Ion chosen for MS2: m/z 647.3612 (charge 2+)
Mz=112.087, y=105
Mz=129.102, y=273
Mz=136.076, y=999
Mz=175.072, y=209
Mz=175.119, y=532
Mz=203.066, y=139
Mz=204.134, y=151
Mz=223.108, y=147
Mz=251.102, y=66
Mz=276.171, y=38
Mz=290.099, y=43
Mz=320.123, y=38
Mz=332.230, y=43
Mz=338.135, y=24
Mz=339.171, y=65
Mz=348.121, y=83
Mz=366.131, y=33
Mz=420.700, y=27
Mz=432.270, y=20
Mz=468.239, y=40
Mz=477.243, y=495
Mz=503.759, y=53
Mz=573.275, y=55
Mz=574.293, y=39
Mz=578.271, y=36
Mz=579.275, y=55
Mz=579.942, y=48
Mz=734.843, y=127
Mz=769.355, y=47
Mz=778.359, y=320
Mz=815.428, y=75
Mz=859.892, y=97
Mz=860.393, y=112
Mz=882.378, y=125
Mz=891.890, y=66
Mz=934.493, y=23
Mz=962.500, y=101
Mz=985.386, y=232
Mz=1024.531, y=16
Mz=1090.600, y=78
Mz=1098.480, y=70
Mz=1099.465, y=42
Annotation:
  204.134 y2
  332.230 y3
  1024.531 y9
  815.428 b7
  962.500 b8
  1090.600 b9
  129.102 y1-H2O
  503.759 y9-H2O++
  112.087 immonium R-NH3
Call: LREESSIFKGK (0.90)
Theoretical neutral mass: 1292.7089 Da; Precursor mass error: -0.8 ppm; Share of listed intensity explained: 17%; Protein match: Centrosomal protein of 55 kDa (Cep55, Q8BT07); Residues: 306-316

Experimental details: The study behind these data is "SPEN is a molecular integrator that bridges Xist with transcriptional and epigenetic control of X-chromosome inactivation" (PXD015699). The sample was prepared from Mus musculus. Sample details: material: nuclear extract; extract: GFP-trap immunoprecipitate. The sample was digested using trypsin. Fragmentation was carried out by HCD, with Q Exactive HF-X as the instrument.